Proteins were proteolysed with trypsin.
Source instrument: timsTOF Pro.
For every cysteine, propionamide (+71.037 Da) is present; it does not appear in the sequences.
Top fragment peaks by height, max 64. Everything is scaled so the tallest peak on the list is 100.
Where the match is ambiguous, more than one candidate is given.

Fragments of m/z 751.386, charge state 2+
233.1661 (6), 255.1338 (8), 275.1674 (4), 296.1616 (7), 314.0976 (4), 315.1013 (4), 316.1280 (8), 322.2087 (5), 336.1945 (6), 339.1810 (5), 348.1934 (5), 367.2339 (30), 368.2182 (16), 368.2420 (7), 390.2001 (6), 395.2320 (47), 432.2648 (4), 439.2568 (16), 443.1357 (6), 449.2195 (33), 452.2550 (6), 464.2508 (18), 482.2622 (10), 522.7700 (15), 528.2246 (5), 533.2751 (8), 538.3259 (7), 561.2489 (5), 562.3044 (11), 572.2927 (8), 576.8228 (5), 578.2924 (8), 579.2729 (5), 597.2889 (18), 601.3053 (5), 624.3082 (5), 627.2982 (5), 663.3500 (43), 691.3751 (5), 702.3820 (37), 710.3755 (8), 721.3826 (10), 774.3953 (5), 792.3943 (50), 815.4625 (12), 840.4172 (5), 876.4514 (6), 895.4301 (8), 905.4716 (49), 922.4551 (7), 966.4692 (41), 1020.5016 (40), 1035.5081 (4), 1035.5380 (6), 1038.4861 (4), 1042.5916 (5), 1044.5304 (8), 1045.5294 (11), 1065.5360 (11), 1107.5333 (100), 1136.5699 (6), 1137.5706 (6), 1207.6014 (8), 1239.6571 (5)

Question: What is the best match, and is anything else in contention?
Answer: [Gln->pyro-Glu]-QALVSDLETICGAK
Confidence: confident

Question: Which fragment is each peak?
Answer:
ion	m/z
y3	275.1674
b3	296.1616
a4	367.2339
b4	395.2320
y4	449.2195
b5-18	464.2508
b5	482.2622
y5	562.3044
b6-18	579.2729
b6	597.2889
y6	663.3500
b7	710.3755
y7	792.3943
y8	905.4716
b9-18	922.4551
y9	1020.5016
b10-18	1035.5380
y10	1107.5333

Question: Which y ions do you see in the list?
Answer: y3, y4, y5, y6, y7, y8, y9 and y10.

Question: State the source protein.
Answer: Tripartite motif-containing protein 3 (TRIM3, O75382), residues 217 to 230.